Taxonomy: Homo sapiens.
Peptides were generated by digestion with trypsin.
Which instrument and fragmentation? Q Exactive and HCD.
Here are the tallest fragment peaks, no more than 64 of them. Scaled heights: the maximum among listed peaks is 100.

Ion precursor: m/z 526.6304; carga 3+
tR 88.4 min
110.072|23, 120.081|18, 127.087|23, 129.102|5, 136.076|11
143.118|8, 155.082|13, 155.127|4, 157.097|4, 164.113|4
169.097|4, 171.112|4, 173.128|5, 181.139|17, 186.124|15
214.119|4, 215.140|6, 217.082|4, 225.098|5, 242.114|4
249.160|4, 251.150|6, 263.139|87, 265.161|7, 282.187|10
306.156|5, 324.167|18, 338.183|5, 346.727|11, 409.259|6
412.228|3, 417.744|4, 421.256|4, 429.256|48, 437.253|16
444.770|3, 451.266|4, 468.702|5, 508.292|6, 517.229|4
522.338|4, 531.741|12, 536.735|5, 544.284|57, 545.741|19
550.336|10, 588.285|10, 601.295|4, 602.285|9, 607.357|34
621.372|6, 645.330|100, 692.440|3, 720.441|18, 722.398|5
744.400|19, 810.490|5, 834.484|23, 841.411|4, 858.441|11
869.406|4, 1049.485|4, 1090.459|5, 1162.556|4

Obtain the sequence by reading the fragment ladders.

The precursor appears at m/z 526.6304 with charge 3+; its neutral mass is 1576.869 Da.

y series | from C-terminus | start H2O + H+ (19.018):
y1 181.139: +162.121 = R(+6.02)
y2 282.187: +101.048 = T
y3 429.256: +147.069 = F
y4 544.284: +115.028 = D
y5 645.330: +101.046 = T
y6 744.400: +99.070 = V
y7 858.441: +114.041 = N
Mass difference, last y ion to MH+: 719.44 = an open gap

The b series goes from the N-terminus, and its starting value is a proton (1.007):
b 324.167: +323.160 = an open gap
b 437.253: +113.086 = L/I
b 550.336: +113.083 = L/I
b 607.357: +57.021 = G
b 720.441: +113.084 = L/I
b 834.484: +114.043 = N

Putting the steps together: <gap 323.160>LLGLNVTDFTR[+6.0201]. This is not a full sequence. L = Leu or Ile.

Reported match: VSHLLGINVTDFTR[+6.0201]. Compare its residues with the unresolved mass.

Gap 323.160 -> VSH (323.159)
The whole peptide comes to 1576.867 Da, against 1576.869 measured.

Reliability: 0.99
Ions assigned: 110.072 H immonium, 120.081 F immonium, 143.118 int(LG-CO), 164.113 y1-NH3, 169.097 b2-H2O, 171.112 int(LG), 181.139 y1, 186.124 int(NV-CO), 214.119 int(NV), 217.082 int(TD), 225.098 int(SH), 251.150 int(HL), 265.161 y2-NH3, 282.187 y2, 306.156 b3-H2O, 324.167 b3, 338.183 int(SHL), 409.259 a4, 412.228 y3-NH3, 417.744 b8++, 421.256 int(HLLG), 429.256 y3, 437.253 b4, 451.266 int(SHLL), 522.338 a5, 544.284 y4, 550.336 b5, 607.357 b6, 645.330 y5, 720.441 b7, 744.400 y6, 834.484 b8, 841.411 y7-NH3, 858.441 y7